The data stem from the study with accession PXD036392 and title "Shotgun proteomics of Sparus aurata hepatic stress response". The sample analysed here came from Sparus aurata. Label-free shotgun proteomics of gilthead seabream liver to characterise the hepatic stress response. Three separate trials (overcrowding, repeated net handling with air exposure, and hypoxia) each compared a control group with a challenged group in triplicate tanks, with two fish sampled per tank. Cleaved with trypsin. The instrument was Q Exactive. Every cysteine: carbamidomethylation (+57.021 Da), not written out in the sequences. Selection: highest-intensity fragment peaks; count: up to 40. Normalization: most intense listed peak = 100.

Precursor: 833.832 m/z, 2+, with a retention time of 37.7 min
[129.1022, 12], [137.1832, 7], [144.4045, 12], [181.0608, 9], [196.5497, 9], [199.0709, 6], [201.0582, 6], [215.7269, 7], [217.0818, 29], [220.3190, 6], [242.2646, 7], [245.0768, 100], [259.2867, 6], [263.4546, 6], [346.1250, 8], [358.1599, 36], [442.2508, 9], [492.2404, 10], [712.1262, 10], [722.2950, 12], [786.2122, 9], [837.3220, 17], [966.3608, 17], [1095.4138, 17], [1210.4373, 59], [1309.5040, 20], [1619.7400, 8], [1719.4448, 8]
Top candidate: DEIVDEEDDDESTR
Reliability: very strong
Runners-up: none close
Mods: none
Chemical formula: C64H99N17O35
Monoisotopic mass: 1665.6489 Da
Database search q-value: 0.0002
Residues whose order the peaks leave open: D1-E2, E11-R14
Annotation: 217.0818 a2, 245.0768 b2, 358.1599 b3, 492.2404 y4, 722.2950 y6, 837.3220 y7, 966.3608 y8, 1095.4138 y9, 1210.4373 y10, 1309.5040 y11